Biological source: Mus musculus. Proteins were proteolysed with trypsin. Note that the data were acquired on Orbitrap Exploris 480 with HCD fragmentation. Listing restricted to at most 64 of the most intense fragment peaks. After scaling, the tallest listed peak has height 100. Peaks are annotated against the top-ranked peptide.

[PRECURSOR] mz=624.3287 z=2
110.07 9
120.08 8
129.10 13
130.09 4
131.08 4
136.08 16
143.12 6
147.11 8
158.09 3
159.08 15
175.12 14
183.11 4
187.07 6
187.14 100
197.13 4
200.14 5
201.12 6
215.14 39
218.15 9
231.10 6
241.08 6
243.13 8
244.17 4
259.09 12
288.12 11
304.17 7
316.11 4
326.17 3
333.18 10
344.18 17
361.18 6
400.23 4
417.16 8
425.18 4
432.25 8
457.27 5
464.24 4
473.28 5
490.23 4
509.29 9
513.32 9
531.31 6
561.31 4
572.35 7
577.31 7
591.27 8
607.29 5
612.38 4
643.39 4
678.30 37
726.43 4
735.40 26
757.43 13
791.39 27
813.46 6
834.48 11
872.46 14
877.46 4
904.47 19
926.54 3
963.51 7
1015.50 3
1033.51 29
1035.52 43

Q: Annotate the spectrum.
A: 175.12 (y1 +R), 361.18 (y3 +GE), 490.23 (y4 +E), 591.27 (y5 +T), 678.30 (y6 +S), 791.39 (y7 +I), 904.47 (y8 +L), 1033.51 (y9 +E), 215.14 (b2 +TL), 344.18 (b3 +E), 457.27 (b4 +L), 158.09 (y1-NH3), 1015.50 (y9-H2O), 197.13 (b2-H2O), 326.17 (b3-H2O), 187.14 (a2), 159.08 (internal-EG-CO), 183.11 (internal-IS-H2O), 187.07 (internal-EG), 201.12 (internal-IS), 231.10 (internal-TE), 243.13 (internal-LE), 288.12 (internal-TEG), 316.11 (internal-EGE), 417.16 (internal-TEGE)

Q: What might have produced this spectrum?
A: {"TLELISTEGER": "99%"}

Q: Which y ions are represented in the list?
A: y1, y3, y4, y5, y6, y7, y8 and y9.